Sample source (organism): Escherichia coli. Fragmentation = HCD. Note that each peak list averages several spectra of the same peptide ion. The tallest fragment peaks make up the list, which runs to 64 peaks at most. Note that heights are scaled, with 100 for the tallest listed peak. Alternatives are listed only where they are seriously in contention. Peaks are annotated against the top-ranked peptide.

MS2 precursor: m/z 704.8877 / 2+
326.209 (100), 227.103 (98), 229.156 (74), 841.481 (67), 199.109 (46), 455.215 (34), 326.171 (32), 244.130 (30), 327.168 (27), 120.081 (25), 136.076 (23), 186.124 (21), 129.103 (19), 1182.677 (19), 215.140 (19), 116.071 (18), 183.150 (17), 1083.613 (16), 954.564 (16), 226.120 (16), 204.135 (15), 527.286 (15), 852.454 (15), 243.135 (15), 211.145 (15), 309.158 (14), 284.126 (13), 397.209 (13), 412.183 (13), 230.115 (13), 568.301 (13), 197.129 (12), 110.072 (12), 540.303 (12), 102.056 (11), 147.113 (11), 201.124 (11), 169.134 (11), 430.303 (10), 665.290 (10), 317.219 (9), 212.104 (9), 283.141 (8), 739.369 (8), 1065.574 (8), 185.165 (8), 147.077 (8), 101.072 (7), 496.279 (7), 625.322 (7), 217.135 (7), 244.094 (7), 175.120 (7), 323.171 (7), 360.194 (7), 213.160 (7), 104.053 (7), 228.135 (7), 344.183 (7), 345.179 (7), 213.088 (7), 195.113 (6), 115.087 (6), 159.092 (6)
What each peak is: y1 +K = 147.113; y2 +G = 204.135; y3 +L = 317.219; y4 +L = 430.303; y8 = 841.481; y9 +L = 954.564; y10 +E = 1083.613; y11 +V = 1182.677; b2 +PE = 227.103; b3 +V = 326.171; b4 +E = 455.215; b5 +L = 568.301; y1-H2O = 129.103; y2-H2O = 186.124; a2 = 199.109; a5 = 540.303; internal PNA = 283.141; internal PNAE = 412.183; E immonium = 102.056
Candidate sequences:
- PEVELPNAELLGK 0.99
PTMs: none; Formula: C63H105N15O21; Calculated monoisotopic mass: 1407.7609 Da; From protein: ATP-dependent RNA helicase DeaD (deaD, P0A9P6); Location: 369-381; Taxon: Escherichia coli; Order taken from the database: P1-E2, P6-E9